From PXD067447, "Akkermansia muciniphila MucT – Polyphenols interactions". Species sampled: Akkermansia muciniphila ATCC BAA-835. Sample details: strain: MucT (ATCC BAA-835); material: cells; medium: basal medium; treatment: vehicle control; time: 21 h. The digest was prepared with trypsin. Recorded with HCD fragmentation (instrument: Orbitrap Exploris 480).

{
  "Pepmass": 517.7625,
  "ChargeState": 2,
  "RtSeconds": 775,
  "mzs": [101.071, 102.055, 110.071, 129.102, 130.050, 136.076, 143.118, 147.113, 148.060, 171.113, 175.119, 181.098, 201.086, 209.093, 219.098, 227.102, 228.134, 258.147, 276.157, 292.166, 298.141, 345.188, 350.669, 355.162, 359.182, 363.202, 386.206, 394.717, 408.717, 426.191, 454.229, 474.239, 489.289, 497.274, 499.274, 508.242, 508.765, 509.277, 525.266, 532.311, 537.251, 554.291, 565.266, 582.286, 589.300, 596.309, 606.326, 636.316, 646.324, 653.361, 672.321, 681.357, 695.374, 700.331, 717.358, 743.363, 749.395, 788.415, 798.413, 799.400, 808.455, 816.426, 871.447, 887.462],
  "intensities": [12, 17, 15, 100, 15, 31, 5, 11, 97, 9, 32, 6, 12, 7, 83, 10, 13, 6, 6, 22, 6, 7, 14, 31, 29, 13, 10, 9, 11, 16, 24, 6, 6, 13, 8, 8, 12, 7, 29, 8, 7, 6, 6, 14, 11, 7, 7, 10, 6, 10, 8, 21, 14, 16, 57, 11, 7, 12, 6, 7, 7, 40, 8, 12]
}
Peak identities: y1 at 148.060 | y2 at 219.098 | y6 at 672.321 | y7 at 743.363 | y8 at 871.447 | b2 at 292.166 | b3 at 363.202 | b5 at 589.300 | b6 at 717.358 | b6++ at 359.182 | b7 at 816.426 | b7++ at 408.717 | b8 at 887.462 | y1-H2O at 130.050 | y2-H2O at 201.086 | b6-NH3 at 700.331 | b6-NH3++ at 350.669 | b7-H2O at 798.413 | b7-NH3 at 799.400 | int VA-CO at 143.118 | int VA at 171.113 | int PE-H2O at 209.093 | int PE at 227.102 | int QV at 228.134 | int APE at 298.141 | int PEQ at 355.162 | int PEQV at 454.229 | int PEQVA at 525.266 | Q immonium at 101.071 | E immonium at 102.055 | Y immonium at 136.076
Candidates:
- YKAPEQVAE	very high
Formula: C46H71N11O16
Calculated monoisotopic mass: 1033.5080 Da
Explained intensity: 61%
Bonds covered: 7 of 8
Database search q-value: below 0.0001
Taxon: Akkermansia muciniphila